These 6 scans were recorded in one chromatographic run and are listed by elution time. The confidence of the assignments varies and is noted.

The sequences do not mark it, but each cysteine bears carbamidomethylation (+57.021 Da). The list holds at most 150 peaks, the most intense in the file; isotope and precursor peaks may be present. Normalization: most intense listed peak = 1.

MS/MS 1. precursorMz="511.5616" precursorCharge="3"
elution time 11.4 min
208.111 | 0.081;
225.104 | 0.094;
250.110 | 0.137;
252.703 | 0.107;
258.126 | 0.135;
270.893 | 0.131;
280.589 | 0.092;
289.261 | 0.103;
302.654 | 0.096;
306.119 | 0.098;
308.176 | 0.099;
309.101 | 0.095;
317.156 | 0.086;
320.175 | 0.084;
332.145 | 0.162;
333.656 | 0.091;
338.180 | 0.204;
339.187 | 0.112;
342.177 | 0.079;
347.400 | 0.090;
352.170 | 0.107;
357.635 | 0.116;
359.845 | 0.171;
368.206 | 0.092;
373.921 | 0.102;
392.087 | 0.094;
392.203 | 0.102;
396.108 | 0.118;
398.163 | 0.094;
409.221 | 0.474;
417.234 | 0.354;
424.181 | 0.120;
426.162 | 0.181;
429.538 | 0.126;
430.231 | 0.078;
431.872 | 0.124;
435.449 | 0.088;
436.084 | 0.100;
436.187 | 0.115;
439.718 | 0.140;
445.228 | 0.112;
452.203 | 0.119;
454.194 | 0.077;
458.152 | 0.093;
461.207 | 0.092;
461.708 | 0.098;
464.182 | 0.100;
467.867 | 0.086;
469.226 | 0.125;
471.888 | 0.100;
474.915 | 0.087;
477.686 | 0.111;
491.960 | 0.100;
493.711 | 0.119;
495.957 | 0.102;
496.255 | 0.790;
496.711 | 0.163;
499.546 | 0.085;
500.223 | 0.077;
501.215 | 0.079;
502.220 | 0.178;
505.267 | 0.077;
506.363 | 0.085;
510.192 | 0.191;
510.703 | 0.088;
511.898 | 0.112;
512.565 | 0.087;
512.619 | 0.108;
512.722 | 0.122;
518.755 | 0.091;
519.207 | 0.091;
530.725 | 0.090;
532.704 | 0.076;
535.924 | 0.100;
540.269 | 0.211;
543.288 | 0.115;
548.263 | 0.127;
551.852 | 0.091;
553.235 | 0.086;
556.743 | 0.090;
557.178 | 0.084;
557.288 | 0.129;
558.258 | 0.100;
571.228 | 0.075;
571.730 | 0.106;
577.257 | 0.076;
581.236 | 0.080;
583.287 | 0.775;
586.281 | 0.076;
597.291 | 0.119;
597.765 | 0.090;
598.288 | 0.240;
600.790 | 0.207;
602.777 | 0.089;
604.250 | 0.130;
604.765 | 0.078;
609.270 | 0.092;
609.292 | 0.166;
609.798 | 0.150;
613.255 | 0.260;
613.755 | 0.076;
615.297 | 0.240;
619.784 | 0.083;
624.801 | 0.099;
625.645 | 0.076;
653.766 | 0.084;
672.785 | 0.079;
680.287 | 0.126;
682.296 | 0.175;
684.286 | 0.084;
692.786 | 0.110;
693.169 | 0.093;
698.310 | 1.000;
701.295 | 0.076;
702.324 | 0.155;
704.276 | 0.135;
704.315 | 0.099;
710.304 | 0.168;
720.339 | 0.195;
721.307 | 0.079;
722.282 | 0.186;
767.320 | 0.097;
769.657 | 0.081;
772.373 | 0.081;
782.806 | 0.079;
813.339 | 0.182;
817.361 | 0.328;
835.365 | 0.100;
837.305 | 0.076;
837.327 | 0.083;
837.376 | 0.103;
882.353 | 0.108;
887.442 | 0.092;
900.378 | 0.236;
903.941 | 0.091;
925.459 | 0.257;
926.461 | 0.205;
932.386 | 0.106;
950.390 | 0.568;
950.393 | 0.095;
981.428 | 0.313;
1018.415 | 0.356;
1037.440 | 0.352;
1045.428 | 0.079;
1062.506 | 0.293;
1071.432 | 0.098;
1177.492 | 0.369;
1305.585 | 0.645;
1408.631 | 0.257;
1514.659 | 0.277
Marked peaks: y2 = 338.180 | y3 = 409.221 | y4 = 496.255 | y5 = 583.287 | y6 = 698.310 | y7 = 813.339 | y8 = 900.378 | y9++ = 501.215 | y11++ = 613.255 | y13++ = 710.304 | b3 = 308.176 | b4 = 445.228 | b6++ = 317.156 | b7 = 720.339 | b8 = 835.365 | b9 = 950.393 | b10 = 1037.440 | b10++ = 519.207 | y6-H2O = 680.287 | y7-H2O++ = 398.163 | y8-H2O = 882.353 | y10-NH3 = 1071.432 | y11-H2O++ = 604.250 | y12-H2O++ = 672.785 | y13-H2O++ = 701.295 | b6-H2O = 615.297 | b7-H2O = 702.324 | b8-H2O = 817.361 | b9-H2O = 932.386 | b12-H2O = 1177.492 | a4 = 417.234 | GHH internal = 332.145 | y11++ isotope = 613.755
Putative peptide: IGHHSTSDDSSAYR
Certainty: 99%
Also possible: none in contention
Calculated monoisotopic mass: 1531.6651 Da
Precursor mass error: -1.4 ppm
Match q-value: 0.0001
Species: Homo sapiens
Neutral mass: 1531.663 Da
Order taken from the database: G2-H3, Y13-R14

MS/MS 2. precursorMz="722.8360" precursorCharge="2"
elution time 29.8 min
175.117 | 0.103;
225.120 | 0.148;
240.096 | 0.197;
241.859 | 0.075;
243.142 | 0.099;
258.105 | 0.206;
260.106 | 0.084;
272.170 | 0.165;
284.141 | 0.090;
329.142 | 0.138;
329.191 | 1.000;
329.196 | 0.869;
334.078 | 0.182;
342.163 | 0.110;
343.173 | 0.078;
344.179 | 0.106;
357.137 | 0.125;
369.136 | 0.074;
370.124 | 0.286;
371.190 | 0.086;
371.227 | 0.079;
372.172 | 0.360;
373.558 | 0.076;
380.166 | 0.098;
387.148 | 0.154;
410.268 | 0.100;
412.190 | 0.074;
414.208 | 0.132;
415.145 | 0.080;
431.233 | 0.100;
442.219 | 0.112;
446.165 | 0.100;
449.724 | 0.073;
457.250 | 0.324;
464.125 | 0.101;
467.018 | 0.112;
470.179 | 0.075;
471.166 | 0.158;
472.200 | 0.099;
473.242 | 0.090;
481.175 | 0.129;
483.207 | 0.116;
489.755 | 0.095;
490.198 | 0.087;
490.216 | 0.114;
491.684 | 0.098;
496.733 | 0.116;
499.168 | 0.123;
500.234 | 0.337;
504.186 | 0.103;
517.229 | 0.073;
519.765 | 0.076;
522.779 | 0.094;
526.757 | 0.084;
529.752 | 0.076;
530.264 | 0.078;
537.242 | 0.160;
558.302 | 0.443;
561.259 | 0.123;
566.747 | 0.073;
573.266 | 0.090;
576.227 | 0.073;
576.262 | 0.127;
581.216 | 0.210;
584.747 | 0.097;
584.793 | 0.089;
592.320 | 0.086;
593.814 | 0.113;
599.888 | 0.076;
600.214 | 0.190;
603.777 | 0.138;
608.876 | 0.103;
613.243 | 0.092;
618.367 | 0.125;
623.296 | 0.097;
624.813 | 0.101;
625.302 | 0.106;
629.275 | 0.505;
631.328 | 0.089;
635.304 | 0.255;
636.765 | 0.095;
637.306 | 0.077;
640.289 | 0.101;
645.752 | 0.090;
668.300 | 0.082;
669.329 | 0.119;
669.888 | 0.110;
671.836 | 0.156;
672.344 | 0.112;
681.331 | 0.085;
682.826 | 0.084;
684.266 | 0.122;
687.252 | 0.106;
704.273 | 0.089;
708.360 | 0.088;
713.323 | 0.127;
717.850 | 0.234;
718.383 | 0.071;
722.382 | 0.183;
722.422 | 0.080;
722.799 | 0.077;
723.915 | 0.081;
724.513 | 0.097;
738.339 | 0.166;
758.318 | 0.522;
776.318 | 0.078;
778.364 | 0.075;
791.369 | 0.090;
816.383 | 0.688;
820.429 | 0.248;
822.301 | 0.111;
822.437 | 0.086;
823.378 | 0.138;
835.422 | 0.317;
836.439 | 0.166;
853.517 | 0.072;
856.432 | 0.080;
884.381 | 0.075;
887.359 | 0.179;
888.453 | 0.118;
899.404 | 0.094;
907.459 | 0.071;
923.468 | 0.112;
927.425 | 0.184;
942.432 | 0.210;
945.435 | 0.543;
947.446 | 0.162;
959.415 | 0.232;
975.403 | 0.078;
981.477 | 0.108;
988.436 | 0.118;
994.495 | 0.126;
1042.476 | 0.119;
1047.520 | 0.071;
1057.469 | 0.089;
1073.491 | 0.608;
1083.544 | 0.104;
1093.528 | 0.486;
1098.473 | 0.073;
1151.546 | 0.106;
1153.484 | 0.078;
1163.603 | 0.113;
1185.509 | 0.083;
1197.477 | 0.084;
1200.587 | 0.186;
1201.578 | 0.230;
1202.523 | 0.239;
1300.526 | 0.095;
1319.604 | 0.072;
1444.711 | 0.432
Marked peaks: y1 = 175.117 | y3 = 329.191 | y4 = 457.250 | y5 = 558.302 | y6++ = 344.179 | y7 = 816.383 | y8 = 945.435 | y9 = 1073.491 | y9++ = 537.242 | y10 = 1202.523 | b3 = 372.172 | b4 = 500.234 | b5 = 629.275 | b6 = 758.318 | b7 = 887.359 | y6-H2O = 669.329 | y8-H2O = 927.425 | y10-NH3 = 1185.509 | b2-H2O = 225.120 | b4-NH3 = 483.207 | EQE-H2O internal = 369.136 | LEQ internal = 371.190 | EQE internal = 387.148
Putative peptide: [+42.0106]-SLEQEEETQPGR
Certainty: 99%
Also possible: none in contention
Calculated monoisotopic mass: 1443.6478 Da
Precursor mass error: +6.7 ppm
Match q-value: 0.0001
Species: Homo sapiens
Neutral mass: 1443.657 Da
Order taken from the database: S1-L2, P10-G11

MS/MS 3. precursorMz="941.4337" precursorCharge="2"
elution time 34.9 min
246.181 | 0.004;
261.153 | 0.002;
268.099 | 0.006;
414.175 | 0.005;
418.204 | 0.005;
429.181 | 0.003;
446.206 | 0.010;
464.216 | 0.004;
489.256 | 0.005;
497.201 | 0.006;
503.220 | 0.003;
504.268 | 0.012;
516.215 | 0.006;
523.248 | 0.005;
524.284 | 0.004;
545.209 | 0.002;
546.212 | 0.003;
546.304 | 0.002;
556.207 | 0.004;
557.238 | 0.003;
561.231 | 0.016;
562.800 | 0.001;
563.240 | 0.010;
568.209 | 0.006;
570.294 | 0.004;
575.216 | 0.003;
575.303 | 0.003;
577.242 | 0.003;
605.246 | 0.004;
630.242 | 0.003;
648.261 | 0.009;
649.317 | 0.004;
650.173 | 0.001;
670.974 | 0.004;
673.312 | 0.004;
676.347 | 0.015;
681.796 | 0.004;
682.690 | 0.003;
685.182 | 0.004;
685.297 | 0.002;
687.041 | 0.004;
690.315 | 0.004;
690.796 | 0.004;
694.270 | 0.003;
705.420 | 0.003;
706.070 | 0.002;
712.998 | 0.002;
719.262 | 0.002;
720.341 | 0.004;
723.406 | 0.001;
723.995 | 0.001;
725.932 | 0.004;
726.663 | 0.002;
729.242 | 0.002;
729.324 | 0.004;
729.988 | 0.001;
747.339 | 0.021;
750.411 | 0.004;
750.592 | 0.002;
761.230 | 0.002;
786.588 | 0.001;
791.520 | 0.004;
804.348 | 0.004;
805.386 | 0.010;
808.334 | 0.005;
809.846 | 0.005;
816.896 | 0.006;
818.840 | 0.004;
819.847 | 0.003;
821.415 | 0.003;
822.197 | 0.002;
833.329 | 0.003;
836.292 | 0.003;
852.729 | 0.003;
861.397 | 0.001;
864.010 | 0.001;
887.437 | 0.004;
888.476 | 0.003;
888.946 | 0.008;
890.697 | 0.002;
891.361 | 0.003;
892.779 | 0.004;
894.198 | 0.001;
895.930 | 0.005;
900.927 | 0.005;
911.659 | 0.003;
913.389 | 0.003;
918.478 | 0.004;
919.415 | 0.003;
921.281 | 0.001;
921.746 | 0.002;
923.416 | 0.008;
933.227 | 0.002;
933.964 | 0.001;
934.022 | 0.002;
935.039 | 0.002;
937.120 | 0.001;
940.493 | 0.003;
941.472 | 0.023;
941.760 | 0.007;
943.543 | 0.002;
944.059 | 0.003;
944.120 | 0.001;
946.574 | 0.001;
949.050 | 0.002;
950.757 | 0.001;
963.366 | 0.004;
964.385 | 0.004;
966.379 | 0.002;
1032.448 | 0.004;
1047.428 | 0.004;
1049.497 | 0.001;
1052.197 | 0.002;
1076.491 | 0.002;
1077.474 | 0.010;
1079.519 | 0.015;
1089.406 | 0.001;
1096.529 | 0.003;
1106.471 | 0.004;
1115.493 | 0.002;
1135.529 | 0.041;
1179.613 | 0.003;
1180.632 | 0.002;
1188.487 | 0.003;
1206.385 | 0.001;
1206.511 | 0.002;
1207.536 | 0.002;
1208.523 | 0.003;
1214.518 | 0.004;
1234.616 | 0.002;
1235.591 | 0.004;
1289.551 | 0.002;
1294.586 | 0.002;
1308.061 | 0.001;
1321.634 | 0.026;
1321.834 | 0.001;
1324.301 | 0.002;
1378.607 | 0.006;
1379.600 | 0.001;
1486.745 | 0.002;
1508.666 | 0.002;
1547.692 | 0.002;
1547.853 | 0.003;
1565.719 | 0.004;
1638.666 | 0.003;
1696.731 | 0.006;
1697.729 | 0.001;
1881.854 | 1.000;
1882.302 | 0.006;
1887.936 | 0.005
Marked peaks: -
Putative peptide: none found
Neutral mass: 1880.853 Da

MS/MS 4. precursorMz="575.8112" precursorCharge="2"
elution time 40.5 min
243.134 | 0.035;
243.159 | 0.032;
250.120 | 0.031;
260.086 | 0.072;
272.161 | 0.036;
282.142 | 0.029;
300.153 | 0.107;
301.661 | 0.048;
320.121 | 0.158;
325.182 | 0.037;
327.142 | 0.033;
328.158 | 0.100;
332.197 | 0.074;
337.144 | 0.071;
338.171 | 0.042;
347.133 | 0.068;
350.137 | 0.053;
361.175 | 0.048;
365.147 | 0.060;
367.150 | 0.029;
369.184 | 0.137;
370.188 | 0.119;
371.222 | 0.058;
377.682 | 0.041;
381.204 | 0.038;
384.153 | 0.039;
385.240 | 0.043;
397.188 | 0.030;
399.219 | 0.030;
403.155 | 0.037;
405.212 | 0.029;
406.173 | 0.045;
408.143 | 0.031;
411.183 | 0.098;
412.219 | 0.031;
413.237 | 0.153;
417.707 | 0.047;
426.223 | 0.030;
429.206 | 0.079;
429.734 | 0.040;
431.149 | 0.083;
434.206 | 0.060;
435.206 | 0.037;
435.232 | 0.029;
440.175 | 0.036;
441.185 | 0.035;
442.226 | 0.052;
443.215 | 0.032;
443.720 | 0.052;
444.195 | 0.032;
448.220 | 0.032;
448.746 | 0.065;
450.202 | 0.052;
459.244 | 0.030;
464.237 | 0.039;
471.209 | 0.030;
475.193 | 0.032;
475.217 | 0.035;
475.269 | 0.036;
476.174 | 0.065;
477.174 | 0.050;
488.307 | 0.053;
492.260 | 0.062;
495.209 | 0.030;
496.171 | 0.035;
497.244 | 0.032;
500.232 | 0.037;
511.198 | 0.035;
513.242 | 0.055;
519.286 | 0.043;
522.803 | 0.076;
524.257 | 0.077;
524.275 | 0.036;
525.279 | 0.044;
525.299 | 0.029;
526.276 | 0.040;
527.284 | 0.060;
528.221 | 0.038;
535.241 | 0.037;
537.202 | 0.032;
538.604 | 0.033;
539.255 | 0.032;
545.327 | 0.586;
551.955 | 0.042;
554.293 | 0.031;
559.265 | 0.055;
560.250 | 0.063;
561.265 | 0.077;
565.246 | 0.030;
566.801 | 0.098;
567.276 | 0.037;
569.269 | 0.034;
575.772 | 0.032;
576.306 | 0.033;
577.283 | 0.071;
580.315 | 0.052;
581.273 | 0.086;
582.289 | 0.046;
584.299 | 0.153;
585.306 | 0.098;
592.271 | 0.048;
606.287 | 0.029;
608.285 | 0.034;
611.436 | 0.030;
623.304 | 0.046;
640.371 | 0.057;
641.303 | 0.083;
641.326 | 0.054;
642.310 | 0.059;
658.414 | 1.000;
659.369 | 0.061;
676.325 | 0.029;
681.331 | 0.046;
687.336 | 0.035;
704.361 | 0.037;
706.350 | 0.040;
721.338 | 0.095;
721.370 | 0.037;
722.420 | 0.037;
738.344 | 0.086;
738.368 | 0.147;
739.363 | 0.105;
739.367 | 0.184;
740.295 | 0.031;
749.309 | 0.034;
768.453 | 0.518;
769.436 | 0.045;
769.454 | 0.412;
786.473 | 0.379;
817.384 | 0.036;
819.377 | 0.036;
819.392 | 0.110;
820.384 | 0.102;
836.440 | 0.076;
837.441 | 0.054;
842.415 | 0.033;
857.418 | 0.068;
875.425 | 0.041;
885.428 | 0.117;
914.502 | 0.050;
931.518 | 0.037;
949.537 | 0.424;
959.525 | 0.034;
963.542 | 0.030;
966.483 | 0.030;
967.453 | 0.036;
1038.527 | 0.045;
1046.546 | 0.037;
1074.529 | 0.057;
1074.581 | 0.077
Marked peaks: y4 = 488.307 | y5 = 545.327 | y6 = 658.414 | y7 = 786.473 | y8 = 949.537 | y8++ = 475.269 | b3 = 365.147 | b5 = 606.287 | y7-H2O = 768.453 | y7-NH3 = 769.436 | y8-H2O = 931.518 | y9-NH3 = 1046.546 | b3-H2O = 347.133 | b4-H2O = 475.193 | b4-NH3 = 476.174 | precursor-H2O++ = 566.801 | LGE internal = 300.153 | YQL internal = 405.212 | NYQ internal = 406.173 | LGEL internal = 413.237 | y7-H2O isotope = 769.454
Putative peptide: SNYQLGELVK
Certainty: 99%
Also possible: none in contention
Calculated monoisotopic mass: 1149.6030 Da
Precursor mass error: +4.2 ppm
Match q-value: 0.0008
Species: Homo sapiens
Neutral mass: 1149.608 Da
Order taken from the database: S1-N2, E7-K10

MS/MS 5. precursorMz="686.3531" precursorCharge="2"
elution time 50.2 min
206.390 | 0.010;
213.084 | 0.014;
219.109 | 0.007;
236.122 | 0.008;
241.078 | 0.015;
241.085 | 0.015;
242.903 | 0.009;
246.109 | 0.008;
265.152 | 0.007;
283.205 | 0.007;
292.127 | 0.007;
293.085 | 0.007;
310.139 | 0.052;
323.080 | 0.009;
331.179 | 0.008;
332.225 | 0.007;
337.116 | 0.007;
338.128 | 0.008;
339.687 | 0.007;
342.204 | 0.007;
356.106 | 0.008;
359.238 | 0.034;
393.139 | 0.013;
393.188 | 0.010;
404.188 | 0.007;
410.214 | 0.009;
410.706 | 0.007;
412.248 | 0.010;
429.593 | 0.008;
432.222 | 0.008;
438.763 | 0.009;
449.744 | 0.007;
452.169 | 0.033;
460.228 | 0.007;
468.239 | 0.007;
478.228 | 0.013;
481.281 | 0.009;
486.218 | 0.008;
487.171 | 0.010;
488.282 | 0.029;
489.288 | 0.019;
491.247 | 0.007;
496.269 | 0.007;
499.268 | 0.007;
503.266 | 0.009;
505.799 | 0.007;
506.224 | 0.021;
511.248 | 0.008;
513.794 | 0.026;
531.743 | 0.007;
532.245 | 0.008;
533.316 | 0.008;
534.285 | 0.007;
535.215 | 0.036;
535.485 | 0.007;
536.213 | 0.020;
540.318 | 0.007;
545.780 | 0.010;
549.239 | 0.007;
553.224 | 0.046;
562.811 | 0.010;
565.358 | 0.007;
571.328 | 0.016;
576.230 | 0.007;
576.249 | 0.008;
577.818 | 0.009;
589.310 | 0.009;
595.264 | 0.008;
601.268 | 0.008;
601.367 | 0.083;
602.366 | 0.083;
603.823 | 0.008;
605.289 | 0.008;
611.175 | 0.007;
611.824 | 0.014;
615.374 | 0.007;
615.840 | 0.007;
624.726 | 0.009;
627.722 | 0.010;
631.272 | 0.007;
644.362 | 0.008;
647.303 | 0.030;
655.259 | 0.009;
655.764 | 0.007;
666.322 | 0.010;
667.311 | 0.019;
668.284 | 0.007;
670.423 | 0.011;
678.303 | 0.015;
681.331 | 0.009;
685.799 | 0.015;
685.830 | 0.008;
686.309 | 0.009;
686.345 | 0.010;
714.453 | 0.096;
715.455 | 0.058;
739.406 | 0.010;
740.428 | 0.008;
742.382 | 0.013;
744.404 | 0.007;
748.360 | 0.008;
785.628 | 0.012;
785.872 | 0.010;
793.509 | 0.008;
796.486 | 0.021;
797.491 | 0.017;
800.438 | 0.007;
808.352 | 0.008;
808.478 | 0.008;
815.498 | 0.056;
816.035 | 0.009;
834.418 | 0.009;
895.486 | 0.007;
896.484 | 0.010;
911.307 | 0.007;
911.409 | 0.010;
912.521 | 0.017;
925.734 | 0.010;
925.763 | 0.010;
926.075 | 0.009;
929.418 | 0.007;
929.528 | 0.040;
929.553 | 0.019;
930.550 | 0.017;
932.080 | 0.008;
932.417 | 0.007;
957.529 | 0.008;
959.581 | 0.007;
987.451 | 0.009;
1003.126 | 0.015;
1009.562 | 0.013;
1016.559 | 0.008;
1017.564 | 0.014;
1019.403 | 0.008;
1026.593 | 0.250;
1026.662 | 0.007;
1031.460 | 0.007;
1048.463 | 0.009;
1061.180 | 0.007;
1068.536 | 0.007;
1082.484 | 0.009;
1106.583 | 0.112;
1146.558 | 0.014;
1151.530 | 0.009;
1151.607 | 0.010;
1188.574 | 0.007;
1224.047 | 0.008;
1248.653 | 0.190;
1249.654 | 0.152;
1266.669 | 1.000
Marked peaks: -
Putative peptide: no confident match
Neutral mass: 1370.692 Da

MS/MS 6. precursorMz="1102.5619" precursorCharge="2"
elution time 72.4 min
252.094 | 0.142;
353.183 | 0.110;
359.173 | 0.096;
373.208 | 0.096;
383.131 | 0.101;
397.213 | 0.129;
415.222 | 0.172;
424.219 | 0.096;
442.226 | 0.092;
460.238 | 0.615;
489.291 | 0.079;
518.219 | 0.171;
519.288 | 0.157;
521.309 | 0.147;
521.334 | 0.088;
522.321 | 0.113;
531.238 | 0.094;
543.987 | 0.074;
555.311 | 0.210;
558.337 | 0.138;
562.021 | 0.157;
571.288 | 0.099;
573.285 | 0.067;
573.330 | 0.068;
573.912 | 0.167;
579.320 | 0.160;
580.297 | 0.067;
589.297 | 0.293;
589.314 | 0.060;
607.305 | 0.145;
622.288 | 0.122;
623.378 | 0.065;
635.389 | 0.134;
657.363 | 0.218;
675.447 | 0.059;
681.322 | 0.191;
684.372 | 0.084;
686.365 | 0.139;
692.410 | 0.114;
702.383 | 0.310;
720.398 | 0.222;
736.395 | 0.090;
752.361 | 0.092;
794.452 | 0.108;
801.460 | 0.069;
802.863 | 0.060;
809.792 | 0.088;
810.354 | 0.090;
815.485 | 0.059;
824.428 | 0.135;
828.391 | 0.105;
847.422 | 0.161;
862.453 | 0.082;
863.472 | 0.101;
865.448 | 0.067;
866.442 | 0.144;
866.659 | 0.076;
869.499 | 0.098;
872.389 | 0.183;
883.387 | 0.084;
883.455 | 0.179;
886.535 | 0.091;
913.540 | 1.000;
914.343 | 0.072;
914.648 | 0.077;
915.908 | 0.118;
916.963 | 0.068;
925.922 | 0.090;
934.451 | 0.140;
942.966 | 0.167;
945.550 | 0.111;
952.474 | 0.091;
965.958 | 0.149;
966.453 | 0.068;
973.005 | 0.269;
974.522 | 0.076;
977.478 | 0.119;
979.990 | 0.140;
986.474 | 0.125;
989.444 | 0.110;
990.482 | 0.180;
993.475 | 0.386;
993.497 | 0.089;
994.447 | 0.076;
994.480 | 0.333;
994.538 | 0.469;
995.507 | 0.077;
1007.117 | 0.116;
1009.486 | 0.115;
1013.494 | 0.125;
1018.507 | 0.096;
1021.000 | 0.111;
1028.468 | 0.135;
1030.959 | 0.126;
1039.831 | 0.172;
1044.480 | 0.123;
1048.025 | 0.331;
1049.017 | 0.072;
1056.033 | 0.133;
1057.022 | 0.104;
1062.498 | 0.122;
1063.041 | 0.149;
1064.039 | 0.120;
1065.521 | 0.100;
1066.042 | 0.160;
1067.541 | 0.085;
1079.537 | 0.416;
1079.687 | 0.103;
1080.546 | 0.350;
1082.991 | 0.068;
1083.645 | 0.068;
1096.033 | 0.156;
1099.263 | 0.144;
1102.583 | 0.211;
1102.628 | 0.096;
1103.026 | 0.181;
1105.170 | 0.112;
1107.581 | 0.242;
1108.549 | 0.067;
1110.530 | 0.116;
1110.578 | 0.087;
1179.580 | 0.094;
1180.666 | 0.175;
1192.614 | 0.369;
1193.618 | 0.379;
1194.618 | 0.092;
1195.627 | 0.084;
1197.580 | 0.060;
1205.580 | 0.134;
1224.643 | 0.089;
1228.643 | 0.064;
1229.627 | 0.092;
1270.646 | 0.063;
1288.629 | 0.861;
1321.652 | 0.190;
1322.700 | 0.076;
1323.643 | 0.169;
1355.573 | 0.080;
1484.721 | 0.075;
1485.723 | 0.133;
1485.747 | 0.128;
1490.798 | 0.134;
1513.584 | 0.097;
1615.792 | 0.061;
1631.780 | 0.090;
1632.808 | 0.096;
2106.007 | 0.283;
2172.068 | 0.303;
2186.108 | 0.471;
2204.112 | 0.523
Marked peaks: y4 = 521.309 | y7 = 863.472 | y9 = 1079.537 | y10 = 1192.614 | y11 = 1321.652 | y12 = 1484.721 | y13 = 1631.780 | y16++ = 973.005 | b4 = 373.208 | b5 = 460.238 | b6 = 573.330 | b7 = 720.398 | b8 = 883.455 | y9-NH3 = 1062.498 | b5-H2O = 442.226 | b6-H2O = 555.311 | b7-H2O = 702.383 | b8-H2O = 865.448 | b10-H2O = 1107.581 | b12-H2O = 1323.643 | precursor = 2204.112 | y9 isotope = 1080.546 | y10 isotope = 1193.618 | y10 2nd isotope = 1194.618 | y10 3rd isotope = 1195.627 | y12 isotope = 1485.723
Putative peptide: STAISLFYELSENDLNFIK
Certainty: 98%
Also possible: none in contention
Calculated monoisotopic mass: 2203.1049 Da
Precursor mass error: +2.0 ppm
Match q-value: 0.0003
Species: Homo sapiens
Neutral mass: 2203.109 Da
Order taken from the database: S1-A3, S11-E12, N13-L15, N16-K19

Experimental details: The sample analysed here came from Homo sapiens. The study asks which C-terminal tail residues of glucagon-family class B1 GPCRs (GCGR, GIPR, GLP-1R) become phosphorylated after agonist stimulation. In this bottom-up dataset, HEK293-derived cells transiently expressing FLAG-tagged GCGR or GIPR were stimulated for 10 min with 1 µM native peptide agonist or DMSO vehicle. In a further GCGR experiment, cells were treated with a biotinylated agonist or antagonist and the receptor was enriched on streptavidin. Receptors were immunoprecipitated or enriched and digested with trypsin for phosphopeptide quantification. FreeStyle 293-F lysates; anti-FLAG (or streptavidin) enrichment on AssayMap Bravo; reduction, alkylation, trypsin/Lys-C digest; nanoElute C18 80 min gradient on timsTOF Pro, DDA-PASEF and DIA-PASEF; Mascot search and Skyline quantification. Proteins were subjected to digestion with trypsin.